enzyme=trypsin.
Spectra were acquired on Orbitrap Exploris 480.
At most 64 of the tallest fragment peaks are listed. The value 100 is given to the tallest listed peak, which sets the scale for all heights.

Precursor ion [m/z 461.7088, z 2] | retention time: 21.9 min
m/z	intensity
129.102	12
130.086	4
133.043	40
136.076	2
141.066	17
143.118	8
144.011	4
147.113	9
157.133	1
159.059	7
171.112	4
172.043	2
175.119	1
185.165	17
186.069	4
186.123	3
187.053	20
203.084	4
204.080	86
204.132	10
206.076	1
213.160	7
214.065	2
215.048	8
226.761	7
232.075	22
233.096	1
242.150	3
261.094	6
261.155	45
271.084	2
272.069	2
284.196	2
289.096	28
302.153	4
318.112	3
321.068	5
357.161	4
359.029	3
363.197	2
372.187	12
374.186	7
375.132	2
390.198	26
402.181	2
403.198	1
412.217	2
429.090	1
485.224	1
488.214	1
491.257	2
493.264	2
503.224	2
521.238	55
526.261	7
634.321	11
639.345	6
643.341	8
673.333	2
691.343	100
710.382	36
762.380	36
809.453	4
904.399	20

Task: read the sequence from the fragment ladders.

The precursor, m/z 461.7088 with charge state 2+, has neutral mass 921.403 Da.

y ladder, starting at 19.018 for water plus a proton, read from the C-terminus:
y1 147.113: +128.095 = K
y2 204.132: +57.019 = G
y3 261.155: +57.023 = G
y4 390.198: +129.043 = E
y5 521.238: +131.040 = M
y6 634.321: +113.083 = L/I
y7 691.343: +57.022 = G
y8 762.380: +71.037 = A
How far from the last y ion to MH+? 160.03 = C(+57.02)

The b series is read from the N-terminus and starts from a proton (1.007):
b2 232.075: +231.068 = perhaps A + C(+57.02) (order unknown)
b3 289.096: +57.021 = G
b4 402.181: +113.085 = L/I

Result: C[+57.0215]AGIMEGGK, 921.405 Da (calculated). The masses do not tell L from I, so that choice is not read from the ladders.

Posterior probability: 0.99
Ions assigned: 147.113: y1; 204.132: y2; 261.155: y3; 390.198: y4; 521.238: y5; 634.321: y6; 691.343: y7; 762.380: y8; 232.075: b2; 289.096: b3; 402.181: b4; 129.102: y1-18; 130.086: y1-17; 186.123: y2-18; 372.187: y4-18; 503.224: y5-18; 673.333: y7-18; 214.065: b2-18; 271.084: b3-18; 133.043: a1; 204.080: a2; 374.186: a4; 143.118: int(GI-28); 171.112: int(GI); 242.150: int(AGI); 302.153: int(GIM); 318.112: int(MEG); 375.132: int(MEGG)